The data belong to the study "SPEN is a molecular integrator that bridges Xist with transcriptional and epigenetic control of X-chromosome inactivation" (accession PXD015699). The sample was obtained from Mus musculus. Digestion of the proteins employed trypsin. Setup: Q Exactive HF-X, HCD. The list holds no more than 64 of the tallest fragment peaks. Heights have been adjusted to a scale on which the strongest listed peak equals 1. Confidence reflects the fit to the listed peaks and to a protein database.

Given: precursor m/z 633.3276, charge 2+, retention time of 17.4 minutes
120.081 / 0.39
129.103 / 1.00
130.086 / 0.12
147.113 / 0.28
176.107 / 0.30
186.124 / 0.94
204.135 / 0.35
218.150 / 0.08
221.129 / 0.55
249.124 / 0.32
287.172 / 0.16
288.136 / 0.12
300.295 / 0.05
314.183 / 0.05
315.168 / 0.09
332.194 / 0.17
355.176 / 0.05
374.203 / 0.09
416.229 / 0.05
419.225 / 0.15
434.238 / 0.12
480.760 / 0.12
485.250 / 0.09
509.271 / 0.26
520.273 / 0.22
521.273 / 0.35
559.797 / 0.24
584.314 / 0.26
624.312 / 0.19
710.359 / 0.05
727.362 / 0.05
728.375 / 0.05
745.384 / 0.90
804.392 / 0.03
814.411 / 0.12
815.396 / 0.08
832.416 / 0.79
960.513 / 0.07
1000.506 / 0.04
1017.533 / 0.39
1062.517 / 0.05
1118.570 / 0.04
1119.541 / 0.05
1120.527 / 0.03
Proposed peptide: FTGKSPQTSQGK - 99%
PTMs: none
Molecular formula: C54H88N16O19
Monoisotopic mass: 1264.6412 Da
Precursor error: -0.4 ppm
Share of listed intensity explained: 88%
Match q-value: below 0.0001
Protein match: Pumilio homolog 3 (Pum3, Q8BKS9)
Protein positions: 9-20
Stretches of unproven order: P6-Q7
Marked peaks: 120.08 (immonium F), 129.10 (y1-18), 130.09 (y1-17), 147.11 (y1), 186.12 (y2-18), 204.14 (y2), 221.13 (a2), 249.12 (b2), 287.17 (int TGK), 288.14 (b3-18), 314.18 (y3-18), 315.17 (y3-17), 332.19 (y3), 374.20 (int TGKS), 416.23 (b4-18), 419.23 (y4), 434.24 (b4), 480.76 (y9^2), 509.27 (y10^2), 520.27 (y5), 521.27 (b5), 559.80 (y11^2), 728.38 (b7-18), 745.38 (y7), 814.41 (y8-18), 815.40 (y8-17), 832.42 (y8), 960.51 (y9), 1000.51 (y10-17), 1017.53 (y10), 1062.52 (b10), 1118.57 (y11), 1119.54 (b11)